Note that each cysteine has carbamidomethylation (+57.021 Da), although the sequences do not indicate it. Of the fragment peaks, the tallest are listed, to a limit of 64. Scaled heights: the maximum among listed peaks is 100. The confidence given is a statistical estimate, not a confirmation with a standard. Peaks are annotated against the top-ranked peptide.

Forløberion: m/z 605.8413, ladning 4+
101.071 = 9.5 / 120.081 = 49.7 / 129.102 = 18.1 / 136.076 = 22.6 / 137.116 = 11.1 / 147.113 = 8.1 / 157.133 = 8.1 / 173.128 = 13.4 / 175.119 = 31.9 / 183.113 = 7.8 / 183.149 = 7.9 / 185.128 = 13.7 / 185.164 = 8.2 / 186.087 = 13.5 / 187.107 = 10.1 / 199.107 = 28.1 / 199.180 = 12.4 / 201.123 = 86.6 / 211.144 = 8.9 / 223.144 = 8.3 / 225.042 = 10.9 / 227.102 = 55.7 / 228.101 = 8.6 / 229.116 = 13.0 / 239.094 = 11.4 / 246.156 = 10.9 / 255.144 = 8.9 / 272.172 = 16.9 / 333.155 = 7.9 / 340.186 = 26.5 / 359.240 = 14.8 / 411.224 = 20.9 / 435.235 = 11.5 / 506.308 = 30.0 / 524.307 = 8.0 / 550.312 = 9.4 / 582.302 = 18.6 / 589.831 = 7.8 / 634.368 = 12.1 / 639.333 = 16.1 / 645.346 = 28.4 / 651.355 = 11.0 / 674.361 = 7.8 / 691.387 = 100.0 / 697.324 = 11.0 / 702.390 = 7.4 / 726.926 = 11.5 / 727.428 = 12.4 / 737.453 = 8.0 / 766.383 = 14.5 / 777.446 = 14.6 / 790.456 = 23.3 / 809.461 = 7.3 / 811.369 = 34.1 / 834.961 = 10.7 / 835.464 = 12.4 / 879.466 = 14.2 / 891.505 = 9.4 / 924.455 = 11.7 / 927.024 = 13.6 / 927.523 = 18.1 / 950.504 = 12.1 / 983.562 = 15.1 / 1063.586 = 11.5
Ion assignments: 101.071 is Q immonium; 120.081 is F immonium; 157.133 is int LA-CO; 175.119 is y1; 183.149 is int LP-CO; 185.128 is int LA; 186.087 is int GQ; 199.107 is int TP; 201.123 is a2; 211.144 is int LP; 227.102 is int PE; 229.116 is b2; 246.156 is y2; 333.155 is int GQF; 340.186 is int LPE; 359.240 is y3; 411.224 is int PELA; 506.308 is y4; 524.307 is int PELAL; 550.312 is int PRAPQ; 634.368 is y5; 639.333 is b6; 674.361 is y6-NH3; 691.387 is y6; 726.926 is y13 2+; 727.428 is y13 2+ isotope; 777.446 is y14 2+; 790.456 is y7; 834.961 is y15 2+; 835.464 is y15 2+ isotope; 891.505 is y16 2+; 927.024 is y17 2+; 927.523 is y17 2+ isotope; 983.562 is y18 2+
Proposed peptide: DLPELALDTPRAPQLVGQFIAR
Estimated confidence: firm, 99%
PTMs: none | Formula: C109H178N30O32 | Share of listed intensity explained: 65% | Bond coverage: 14 of 21 | From protein: Programmed cell death protein 4 (PDCD4, Q53EL6) | Protein positions: 246-267 | Taxon: Homo sapiens | Order taken from the database: D1-L2, P3-E4, P10-L15

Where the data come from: Species sampled: Homo sapiens. Sample conditions: material: breast tumour tissue (FFPE) spiked with super-SILAC mix. Protein digestion was performed with trypsin. How were the ions fragmented? By HCD.